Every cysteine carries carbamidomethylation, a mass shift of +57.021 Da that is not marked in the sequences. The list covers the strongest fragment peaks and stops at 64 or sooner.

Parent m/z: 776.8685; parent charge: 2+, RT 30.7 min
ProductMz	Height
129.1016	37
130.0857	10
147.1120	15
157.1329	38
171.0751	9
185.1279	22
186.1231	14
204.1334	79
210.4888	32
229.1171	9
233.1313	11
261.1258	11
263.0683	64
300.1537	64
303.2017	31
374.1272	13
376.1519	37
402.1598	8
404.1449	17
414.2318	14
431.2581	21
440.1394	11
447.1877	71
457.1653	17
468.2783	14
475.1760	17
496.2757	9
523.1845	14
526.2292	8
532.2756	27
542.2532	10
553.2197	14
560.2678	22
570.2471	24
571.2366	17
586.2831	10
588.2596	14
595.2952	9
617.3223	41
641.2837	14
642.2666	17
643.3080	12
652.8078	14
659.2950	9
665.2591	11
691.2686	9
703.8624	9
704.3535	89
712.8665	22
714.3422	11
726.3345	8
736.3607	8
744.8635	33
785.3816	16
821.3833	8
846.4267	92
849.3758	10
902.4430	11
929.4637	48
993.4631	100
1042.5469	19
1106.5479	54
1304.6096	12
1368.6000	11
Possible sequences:
1) ALDM[Oxidation]IM[Oxidation]AASGEQVGK (firm, 99%)
Elemental formula: C63H109N17O24S2
Error: -3.1 ppm
Cleavages seen: 11 of 14
Observed mass: 1551.722 Da
Order taken from the database: A1-L2, G10-E11
Annotated peaks:
* 147.1120 = y1
* 204.1334 = y2
* 303.2017 = y3
* 431.2581 = y4
* 617.3223 = y6
* 704.3535 = y7
* 846.4267 = y9
* 993.4631 = y10
* 1106.5479 = y11
* 1368.6000 = y13
* 185.1279 = b2
* 300.1537 = b3
* 447.1877 = b4
* 560.2678 = b5
* 849.3758 = b8
* 129.1016 = y1-H2O
* 130.0857 = y1-NH3
* 186.1231 = y2-H2O
* 414.2318 = y4-NH3
* 929.4637 = y10-CH4SO
* 1042.5469 = y11-CH4SO
* 1304.6096 = y13-CH4SO
* 496.2757 = b5-CH4SO
* 643.3080 = b6-CH4SO
* 714.3422 = b7-CH4SO
* 785.3816 = b8-CH4SO
* 157.1329 = a2
* 532.2756 = a5
* 821.3833 = a8
* 744.8635 = prec-CH4SO(2+)
* 229.1171 = int LD
* 233.1313 = int M[Oxidation]I-CO
* 261.1258 = int M[Oxidation]I
* 263.0683 = int DM[Oxidation]
* 376.1519 = int LDM[Oxidation]
* 402.1598 = int SGEQ
* 523.1845 = int DM[Oxidation]IM[Oxidation]

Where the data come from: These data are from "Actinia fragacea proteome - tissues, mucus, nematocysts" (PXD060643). Organism of origin: Actinia fragacea. Sample conditions: extract: SDT buffer protein extract, trypsin digest. Proteins were cut into peptides with trypsin. The peptides were measured on Q Exactive HF.